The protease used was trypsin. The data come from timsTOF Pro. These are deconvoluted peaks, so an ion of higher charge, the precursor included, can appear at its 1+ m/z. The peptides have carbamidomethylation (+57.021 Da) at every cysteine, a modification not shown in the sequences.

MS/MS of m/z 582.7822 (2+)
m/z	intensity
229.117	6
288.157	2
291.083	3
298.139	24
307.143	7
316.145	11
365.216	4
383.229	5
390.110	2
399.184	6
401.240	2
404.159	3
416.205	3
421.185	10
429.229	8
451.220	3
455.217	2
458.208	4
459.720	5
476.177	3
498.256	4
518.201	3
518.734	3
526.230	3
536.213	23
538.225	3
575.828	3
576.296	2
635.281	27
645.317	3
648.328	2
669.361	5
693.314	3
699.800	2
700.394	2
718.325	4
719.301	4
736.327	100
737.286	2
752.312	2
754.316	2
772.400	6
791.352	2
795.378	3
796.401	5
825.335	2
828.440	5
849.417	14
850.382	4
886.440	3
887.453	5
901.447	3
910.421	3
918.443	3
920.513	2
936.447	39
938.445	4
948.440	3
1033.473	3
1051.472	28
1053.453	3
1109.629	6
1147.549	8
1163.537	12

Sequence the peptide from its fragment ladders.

The neutral mass is 1163.550 Da for the 2+ precursor at m/z 582.7822.

y series, read from the C-terminus, starting from water plus a proton (19.018):
y2 307.143: +288.125 = possibly C(+57.02) + K (order not shown)
y3 421.185: +114.042 = N
y4 536.213: +115.028 = D
y5 635.281: +99.068 = V
y6 736.327: +101.046 = T
y7 849.417: +113.090 = L/I
y8 936.447: +87.030 = S
y9 1051.472: +115.025 = maybe D
From the last y ion to the intact peptide (MH+): 113.09 = L/I

b series, N-terminal end first, starting from the mass of a proton (1.007):
b2 229.117: +228.110 = possibly D + L/I, or E + V, or M + P (order not shown)
b3 316.145: +87.028 = S
b4 429.229: +113.084 = L/I

Result: L[gap 115.025]SLTVDN[gap 288.125], incomplete where a mass is shown. L = Leu or Ile.

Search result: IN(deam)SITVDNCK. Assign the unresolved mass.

Gap 115.025 -> N(deam) (115.027)
Gap 288.125 -> C(cam)K (288.126)
Calculated mass 1163.549 Da; observed 1163.550 Da.

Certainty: 0.99
Ions assigned:
736.327: y6
936.447: y8
1051.472: y9
635.281: y5
298.139: b3-H2O
536.213: y4
849.417: y7
316.145: b3
421.185: y3
429.229: b4
307.143: y2
229.117: b2
459.720: y8-H2O++
718.325: y6-H2O
719.301: y6-NH3
526.230: y9++
404.159: y3-NH3
1033.473: y9-H2O
518.201: y4-H2O
918.443: y8-H2O
416.205: y7-H2O++
401.240: a4
288.157: a3